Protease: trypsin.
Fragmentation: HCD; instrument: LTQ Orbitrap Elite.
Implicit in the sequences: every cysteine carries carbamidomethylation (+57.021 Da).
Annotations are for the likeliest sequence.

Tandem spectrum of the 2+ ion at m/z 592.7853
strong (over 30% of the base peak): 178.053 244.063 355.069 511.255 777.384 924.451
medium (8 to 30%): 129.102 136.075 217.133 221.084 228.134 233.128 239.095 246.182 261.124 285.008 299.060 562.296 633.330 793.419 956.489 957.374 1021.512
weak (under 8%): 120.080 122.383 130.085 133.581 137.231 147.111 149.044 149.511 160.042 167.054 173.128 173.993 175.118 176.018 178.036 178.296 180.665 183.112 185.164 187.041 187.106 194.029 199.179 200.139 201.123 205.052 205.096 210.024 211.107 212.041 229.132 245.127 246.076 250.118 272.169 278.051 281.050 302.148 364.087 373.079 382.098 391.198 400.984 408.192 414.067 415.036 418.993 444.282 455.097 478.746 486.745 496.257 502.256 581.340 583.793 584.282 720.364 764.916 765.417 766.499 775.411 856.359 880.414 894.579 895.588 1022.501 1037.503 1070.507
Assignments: 175.118 -> y1 | 562.296 -> y5 | 633.330 -> y6 | 720.364 -> y7 | 777.384 -> y8 | 924.451 -> y9 | 1021.512 -> y10 | 511.255 -> y10²⁺ | 261.124 -> b2 | 408.192 -> b3 | 502.256 -> y10-H2O²⁺ | 233.128 -> a2 | 302.148 -> internal-PFG | 120.080 -> imm. F | 136.075 -> imm. Y
Likeliest peptide: YPFGSASAQTR
Certainty: 99%
Modified residues: none; Formula: C52H77N15O17; Calculated mass: 1183.5622 Da; Mass error: -5.2 ppm; Share of listed intensity explained: 30%; Bond coverage: 7 of 10; Neutral mass: 1183.556 Da; Order not fixed by the main ion series: S7-T10